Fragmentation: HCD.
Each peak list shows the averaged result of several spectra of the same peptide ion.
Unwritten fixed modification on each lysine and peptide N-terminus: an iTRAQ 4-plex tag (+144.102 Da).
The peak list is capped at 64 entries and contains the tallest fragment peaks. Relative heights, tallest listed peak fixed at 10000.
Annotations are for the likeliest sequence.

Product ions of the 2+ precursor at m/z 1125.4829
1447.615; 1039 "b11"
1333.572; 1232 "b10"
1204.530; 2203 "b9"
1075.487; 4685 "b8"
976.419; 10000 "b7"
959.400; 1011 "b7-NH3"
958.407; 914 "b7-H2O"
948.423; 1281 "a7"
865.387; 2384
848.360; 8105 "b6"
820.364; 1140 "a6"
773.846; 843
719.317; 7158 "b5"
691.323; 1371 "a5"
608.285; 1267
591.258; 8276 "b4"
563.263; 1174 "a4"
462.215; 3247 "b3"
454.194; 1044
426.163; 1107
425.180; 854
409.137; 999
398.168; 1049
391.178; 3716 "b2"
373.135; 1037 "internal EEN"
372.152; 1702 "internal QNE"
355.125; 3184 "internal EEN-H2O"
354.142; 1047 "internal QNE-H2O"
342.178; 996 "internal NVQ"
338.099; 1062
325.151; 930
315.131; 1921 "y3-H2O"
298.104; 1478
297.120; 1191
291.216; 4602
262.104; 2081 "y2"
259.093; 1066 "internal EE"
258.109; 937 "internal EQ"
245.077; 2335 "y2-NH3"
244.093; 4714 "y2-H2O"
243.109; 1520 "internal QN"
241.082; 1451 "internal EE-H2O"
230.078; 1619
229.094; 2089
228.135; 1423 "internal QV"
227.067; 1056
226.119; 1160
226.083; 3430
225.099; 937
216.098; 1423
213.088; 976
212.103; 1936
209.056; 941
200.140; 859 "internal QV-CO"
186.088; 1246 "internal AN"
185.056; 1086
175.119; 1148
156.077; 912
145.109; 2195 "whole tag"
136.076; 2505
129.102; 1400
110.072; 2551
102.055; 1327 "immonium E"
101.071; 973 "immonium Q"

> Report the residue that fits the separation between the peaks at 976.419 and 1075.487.
Taking the difference yields 99.068, in agreement with valine (V), residue mass 99.068.

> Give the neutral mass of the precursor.
Result 2248.951 Da; calc: (m/z − 1.00728) × 2.

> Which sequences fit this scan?
MDAEQEQVEENVQNEANE (confident)

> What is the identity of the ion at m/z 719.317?
The peak at m/z 719.317 is assigned to b5, which represents the first 5 residues (MDAEQ), charge 1+.

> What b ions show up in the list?
b2, b3, b4, b5, b6, b7, b8, b9, b10 and b11.